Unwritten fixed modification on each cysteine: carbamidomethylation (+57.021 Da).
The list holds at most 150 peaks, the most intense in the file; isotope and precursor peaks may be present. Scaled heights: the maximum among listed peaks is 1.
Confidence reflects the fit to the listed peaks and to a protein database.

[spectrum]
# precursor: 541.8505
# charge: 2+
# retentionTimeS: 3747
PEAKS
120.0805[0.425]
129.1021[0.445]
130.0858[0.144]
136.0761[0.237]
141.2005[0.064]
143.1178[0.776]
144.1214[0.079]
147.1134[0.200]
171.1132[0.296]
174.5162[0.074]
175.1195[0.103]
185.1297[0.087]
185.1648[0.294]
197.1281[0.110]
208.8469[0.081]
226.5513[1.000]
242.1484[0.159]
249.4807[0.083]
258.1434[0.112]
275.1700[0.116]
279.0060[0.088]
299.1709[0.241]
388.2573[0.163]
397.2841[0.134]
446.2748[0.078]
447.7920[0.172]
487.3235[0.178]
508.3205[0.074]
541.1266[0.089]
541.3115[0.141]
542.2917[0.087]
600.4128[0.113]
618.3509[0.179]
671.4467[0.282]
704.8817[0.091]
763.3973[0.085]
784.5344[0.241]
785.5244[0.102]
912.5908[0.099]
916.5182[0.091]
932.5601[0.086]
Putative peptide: AVQLALVLQK (very high)
Elemental formula: C50H91N13O13
Precursor error: +0.5 ppm
Share of listed intensity explained: 50%
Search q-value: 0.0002
Fragment ions:
y1: 147.1134
y2: 275.1700
y3: 388.2573
y4: 487.3235
y5: 600.4128
y6: 671.4467
y7: 784.5344
y8: 912.5908
b2: 171.1132
b3: 299.1709
y1-H2O: 129.1021
y1-NH3: 130.0858
y2-NH3: 258.1434
a2: 143.1178
int LA: 185.1297
int QL: 242.1484
int LALV: 397.2841
a2 M+1: 144.1214

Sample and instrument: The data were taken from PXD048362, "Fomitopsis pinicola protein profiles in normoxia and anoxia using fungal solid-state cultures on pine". The sample under study is from Fomitopsis pinicola. The digest was prepared with trypsin. Spectra were acquired on Orbitrap Exploris 480.